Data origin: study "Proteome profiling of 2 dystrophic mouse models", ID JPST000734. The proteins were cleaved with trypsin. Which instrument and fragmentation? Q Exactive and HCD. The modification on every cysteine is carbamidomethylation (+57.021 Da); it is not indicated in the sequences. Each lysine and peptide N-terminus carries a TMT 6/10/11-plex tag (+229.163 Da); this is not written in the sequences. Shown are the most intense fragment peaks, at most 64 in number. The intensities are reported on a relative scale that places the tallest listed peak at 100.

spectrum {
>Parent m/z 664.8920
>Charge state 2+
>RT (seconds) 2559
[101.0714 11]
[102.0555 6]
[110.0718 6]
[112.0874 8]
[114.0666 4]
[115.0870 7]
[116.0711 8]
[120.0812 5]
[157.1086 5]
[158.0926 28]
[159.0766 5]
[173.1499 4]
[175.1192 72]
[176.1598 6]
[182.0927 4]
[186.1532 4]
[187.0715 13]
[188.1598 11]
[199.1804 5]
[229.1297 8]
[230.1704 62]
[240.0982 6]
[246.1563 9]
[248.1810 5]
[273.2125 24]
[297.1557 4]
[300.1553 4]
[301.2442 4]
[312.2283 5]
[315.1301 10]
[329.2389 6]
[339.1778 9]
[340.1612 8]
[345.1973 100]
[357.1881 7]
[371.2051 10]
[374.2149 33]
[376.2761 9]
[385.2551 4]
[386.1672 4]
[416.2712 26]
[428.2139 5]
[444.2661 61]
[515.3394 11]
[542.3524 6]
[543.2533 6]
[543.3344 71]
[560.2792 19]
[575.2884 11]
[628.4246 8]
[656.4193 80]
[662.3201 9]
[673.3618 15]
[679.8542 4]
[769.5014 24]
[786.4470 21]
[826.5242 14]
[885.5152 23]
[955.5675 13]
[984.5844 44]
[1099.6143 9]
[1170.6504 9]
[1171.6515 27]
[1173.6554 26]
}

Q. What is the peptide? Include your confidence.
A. {"DVVLIGEQAR": "99%"}

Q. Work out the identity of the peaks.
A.
mz,ion
101.0714,Q immonium
102.0555,E immonium
112.0874,R-NH3 immonium
157.1086,y1-H2O
158.0926,y1-NH3
159.0766,int. GE-CO
175.1192,y1
187.0715,int. GE
229.1297,y2-NH3
230.1704,whole tag
246.1563,y2
300.1553,int. IGE
312.2283,int. VVL
315.1301,int. GEQ
345.1973,b1
357.1881,y3-NH3
374.2149,y3
386.1672,int. GEQA
416.2712,a2
428.2139,int. IGEQ
444.2661,b2
515.3394,a3
543.2533,y5-NH3
543.3344,b3
560.2792,y5
628.4246,a4
656.4193,b4
673.3618,y6
769.5014,b5
786.4470,y7
826.5242,b6
885.5152,y8
955.5675,b7
984.5844,y9

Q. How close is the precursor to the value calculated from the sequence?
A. theoretical_mz=664.8904; error=+2.4 ppm.